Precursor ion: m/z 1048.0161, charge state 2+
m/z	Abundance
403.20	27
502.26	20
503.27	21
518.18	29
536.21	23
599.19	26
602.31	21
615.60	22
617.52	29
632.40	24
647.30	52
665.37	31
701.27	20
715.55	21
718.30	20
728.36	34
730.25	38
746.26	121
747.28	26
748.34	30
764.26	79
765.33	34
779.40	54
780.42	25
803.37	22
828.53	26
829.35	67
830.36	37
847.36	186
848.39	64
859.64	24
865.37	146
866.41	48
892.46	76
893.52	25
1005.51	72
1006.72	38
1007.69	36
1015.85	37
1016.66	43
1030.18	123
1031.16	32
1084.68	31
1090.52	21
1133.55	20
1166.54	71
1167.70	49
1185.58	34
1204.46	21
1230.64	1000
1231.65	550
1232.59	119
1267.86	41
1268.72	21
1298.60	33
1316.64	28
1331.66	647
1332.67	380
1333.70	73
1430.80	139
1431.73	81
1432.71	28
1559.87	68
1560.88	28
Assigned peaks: 503.27 -> y5 | 632.40 -> y6 +E | 779.40 -> y7 +M[Oxidation] | 892.46 -> y8 +L | 1005.51 -> y9 +L | 1133.55 -> y10 +Q | 1230.64 -> y11 +P | 1331.66 -> y12 +T | 1430.80 -> y13 +V | 1559.87 -> y14 +E | 536.21 -> b5 | 764.26 -> b7 +EV | 865.37 -> b8 +T | 1090.52 -> b10 +PQ | 1316.64 -> b12 +LL | 518.18 -> b5-H2O | 647.30 -> b6-H2O | 746.26 -> b7-H2O | 847.36 -> b8-H2O | 1185.58 -> b11-H2O | 1298.60 -> b12-H2O | 765.33 -> b7+i | 848.39 -> b8-H2O+i | 866.41 -> b8+i | 893.52 -> y8+i | 1231.65 -> y11+i | 1332.67 -> y12+i | 1431.73 -> y13+i | 1560.88 -> y14+i
Possible sequences: {"FDDGTEVTPQLLM[Oxidation]ESGLVK": "high, 99%"}
Modifications: oxidation on M13
Monoisotopic mass: 2094.0191 Da
Matched intensity: 75%
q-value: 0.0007
Observed mass: 2094.018 Da
Residues whose order the peaks leave open: F1-T5, S15-K19

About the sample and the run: Digest: trypsin. Spectra were acquired by CID fragmentation; the instrument was LTQ Orbitrap Velos. Fragment m/z values are accurate only to about 0.5.